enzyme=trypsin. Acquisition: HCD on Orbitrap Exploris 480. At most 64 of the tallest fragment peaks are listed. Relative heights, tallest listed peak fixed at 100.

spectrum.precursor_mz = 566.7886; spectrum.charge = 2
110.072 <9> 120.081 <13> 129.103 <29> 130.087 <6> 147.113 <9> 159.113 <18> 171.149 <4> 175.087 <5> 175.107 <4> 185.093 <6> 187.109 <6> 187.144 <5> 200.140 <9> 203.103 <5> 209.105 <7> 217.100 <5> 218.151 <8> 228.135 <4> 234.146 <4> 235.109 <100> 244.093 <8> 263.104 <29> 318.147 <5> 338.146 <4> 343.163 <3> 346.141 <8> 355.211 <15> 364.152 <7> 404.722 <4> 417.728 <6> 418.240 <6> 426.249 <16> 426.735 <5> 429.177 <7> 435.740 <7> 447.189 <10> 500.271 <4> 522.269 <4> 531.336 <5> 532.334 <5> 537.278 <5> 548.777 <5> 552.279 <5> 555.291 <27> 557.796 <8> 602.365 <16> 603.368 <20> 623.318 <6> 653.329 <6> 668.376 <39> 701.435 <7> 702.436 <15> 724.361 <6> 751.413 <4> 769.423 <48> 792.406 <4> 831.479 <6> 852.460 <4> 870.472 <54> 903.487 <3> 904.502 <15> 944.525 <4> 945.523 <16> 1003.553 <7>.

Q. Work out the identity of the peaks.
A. 147.113 (y1); 218.151 (y2); 355.211 (y3); 426.249 (y4); 555.291 (y5); 668.376 (y6); 769.423 (y7); 870.472 (y8); 435.740 (y8(2+)); 263.104 (b2); 364.152 (b3); 129.103 (y1-18); 130.087 (y1-17); 200.140 (y2-18); 537.278 (y5-18); 751.413 (y7-18); 852.460 (y8-18); 426.735 (y8-18(2+)); 500.271 (y9-18(2+)); 346.141 (b3-18); 447.189 (b4-18); 235.109 (a2); 175.107 (TT-28 internal); 185.093 (TT-18 internal); 203.103 (TT internal); 209.105 (AH internal); 338.146 (EAH internal); 110.072 (imm(H)); 120.081 (imm(F))

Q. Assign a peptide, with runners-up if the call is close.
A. DFTTLEAHAK
How sure: 0.99
Likely also present: SVNEVALATAR (2+), giving 187.109 (b2); 418.240 (y4); 602.365 (y6); 701.435 (y7); 944.525 (y9)